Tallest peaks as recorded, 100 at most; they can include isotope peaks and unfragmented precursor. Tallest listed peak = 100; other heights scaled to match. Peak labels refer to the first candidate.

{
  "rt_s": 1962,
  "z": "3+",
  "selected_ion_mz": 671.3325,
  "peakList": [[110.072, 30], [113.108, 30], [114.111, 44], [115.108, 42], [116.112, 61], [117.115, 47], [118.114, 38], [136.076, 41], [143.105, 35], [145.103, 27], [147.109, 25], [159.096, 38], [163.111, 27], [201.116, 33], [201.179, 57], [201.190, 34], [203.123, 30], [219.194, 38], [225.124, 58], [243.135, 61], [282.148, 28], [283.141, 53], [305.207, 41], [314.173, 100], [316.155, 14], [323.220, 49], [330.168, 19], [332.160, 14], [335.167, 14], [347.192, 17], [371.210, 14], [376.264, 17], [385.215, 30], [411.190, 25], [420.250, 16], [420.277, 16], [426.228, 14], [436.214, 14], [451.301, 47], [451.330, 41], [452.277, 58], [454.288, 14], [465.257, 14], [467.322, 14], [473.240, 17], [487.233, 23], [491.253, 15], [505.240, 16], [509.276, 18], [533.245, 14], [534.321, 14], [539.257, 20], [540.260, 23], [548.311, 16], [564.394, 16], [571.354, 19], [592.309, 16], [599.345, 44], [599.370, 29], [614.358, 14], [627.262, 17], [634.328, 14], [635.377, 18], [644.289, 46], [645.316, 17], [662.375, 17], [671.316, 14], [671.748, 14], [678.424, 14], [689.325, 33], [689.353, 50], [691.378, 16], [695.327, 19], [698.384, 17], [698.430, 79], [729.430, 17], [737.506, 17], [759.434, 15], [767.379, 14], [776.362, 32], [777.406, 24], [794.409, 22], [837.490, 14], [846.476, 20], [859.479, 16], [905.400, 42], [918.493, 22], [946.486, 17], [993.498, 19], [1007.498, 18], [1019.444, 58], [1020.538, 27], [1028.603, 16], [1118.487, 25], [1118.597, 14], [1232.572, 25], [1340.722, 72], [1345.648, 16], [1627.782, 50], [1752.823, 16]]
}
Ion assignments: {"113.11": "tag reporter", "114.11": "tag reporter", "115.11": "tag reporter", "116.11": "tag reporter", "117.12": "tag reporter", "118.11": "tag reporter", "225.12": "b2-H2O", "243.14": "b2", "283.14": "PGQ internal", "314.17": "b3", "385.22": "b4", "487.23": "y4-H2O", "689.33": "y6", "776.36": "y7", "905.40": "y8", "1019.44": "y9", "1232.57": "y11", "1345.65": "y12", "1627.78": "y15", "1752.82": "y17-NH3"}
First choice: (+42.01)-SIAAPGQLNVNESPSWGSR, confident
Precursor error: -0.1 ppm
Backbone bonds with an ion: 9 of 18
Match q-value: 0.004
Measured neutral mass: 2010.976 Da
Order not shown by the fragments: S1-I2, P5-Q7, N9-V10, P14-R19

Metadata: Material from Arachis hypogaea was analysed. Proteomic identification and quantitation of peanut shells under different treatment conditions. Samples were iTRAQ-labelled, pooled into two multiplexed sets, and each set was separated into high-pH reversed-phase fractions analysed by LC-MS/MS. Recorded for this sample: run type: fraction series; material: shell; extract: high-pH reversed-phase peptide fraction; itraq channels: mixed treatment conditions. For digestion, trypsin was used. Acquired on TripleTOF 5600.